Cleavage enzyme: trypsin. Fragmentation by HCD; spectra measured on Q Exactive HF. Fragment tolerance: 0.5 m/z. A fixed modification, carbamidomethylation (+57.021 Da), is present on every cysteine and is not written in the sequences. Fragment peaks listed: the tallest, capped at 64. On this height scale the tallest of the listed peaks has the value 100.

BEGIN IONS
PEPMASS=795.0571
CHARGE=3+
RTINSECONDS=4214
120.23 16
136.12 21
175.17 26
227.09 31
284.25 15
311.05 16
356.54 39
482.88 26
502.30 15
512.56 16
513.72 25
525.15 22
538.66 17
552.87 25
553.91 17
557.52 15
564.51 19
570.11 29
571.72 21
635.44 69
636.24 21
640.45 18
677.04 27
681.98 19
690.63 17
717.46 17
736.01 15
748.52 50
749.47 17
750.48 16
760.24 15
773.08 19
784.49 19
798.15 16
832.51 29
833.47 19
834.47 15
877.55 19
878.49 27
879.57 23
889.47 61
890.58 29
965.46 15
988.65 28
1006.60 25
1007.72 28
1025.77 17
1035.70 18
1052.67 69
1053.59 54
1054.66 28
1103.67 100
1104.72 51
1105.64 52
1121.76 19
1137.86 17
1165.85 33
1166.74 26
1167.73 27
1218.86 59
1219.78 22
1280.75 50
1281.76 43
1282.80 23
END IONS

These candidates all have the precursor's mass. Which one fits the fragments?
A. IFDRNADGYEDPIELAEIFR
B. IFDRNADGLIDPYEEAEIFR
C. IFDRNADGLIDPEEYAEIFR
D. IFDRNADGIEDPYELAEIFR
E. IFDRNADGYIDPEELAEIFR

E. Compare the matched b and y ions: 11 for A, 8 for B, 9 for C, 11 for D and 15 for E.

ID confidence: confident, 99%
Fragment annotation:
ion	m/z
Imm-F	120.23
Imm-Y	136.12
y1	175.17
y4	564.51
y5	635.44
y5 M+1	636.24
b6	717.46
y6	748.52
y6 M+1	749.47
b7	832.51
b7 M+1	833.47
y7	877.55
b8	889.47
b8 M+1	890.58
y8-H2O	988.65
y8	1006.60
b9	1052.67
b9 M+1	1053.59
y9	1103.67
y9 M+1	1104.72
y10	1218.86
y10 M+1	1219.78
b11	1280.75
b11 M+1	1281.76